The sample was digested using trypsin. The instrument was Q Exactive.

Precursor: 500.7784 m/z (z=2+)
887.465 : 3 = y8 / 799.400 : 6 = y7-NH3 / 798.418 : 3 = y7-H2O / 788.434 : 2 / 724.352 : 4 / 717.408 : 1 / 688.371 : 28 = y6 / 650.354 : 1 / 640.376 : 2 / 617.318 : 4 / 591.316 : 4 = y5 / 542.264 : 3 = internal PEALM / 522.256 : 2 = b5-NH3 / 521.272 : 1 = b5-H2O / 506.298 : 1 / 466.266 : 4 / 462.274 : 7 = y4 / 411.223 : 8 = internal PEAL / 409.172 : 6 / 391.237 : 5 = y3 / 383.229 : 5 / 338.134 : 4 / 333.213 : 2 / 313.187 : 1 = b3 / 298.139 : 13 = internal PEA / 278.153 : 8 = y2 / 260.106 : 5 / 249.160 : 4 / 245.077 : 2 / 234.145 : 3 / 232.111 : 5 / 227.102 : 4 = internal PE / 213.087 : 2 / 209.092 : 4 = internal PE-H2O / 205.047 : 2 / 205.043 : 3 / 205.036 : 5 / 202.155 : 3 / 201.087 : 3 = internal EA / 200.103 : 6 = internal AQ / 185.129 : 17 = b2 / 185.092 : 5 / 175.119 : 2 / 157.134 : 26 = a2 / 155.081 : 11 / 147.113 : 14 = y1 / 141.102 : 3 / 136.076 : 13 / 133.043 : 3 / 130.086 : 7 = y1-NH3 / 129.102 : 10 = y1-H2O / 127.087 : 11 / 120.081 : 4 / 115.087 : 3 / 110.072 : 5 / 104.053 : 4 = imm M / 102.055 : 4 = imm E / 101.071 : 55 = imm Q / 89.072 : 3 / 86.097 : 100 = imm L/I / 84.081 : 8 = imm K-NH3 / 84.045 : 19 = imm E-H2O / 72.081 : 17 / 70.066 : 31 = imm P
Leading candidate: LAQPEALMK, 0.99
Modifications: none; Monoisotopic mass: 999.5423 Da; Precursor mass error: -0.1 ppm; Bonds covered: 8 of 8; Neutral mass: 999.542 Da; Specificity: one end was not made by the enzyme